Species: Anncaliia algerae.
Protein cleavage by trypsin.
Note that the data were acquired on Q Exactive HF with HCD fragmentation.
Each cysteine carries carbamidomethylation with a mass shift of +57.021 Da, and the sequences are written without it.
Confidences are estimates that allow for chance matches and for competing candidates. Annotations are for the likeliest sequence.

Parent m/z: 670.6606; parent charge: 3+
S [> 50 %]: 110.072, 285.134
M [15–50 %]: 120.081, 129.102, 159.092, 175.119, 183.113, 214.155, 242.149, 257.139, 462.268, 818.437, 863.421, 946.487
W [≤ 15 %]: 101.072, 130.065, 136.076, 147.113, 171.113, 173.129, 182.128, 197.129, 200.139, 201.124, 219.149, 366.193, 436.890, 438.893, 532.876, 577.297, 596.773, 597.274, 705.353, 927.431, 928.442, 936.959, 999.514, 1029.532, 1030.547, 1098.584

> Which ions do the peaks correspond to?
101.072 (imm(Q)) | 110.072 (imm(H)) | 120.081 (imm(F)) | 173.129 (int. LS-CO) | 175.119 (y1+) | 183.113 (int. LS-H2O) | 201.124 (int. LS) | 214.155 (int. QL-CO) | 242.149 (int. QL) | 257.139 (a2+) | 285.134 (b2+) | 366.193 (b3-H2O+) | 462.268 (y4+) | 577.297 (y5+) | 596.773 (b10++) | 597.274 (b10++ M+1) | 705.353 (y6+) | 818.437 (y7+) | 863.421 (y15++) | 928.442 (y16-NH3++) | 936.959 (y16++) | 946.487 (y8+)

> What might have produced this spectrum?
HFVLDEADHQLQDLSSR
ID confidence: 99%

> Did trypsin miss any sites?
No site was missed.

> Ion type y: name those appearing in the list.
y1, y4, y5, y6, y7, y8, y15 and y16.

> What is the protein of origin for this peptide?
RNA helicase (H312_01714, A0A059F1M6), residues 170 to 186.

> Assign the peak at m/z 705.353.
The annotation at m/z 705.353 is y6+, which stands for the last 6 residues (QDLSSR), charge 1+.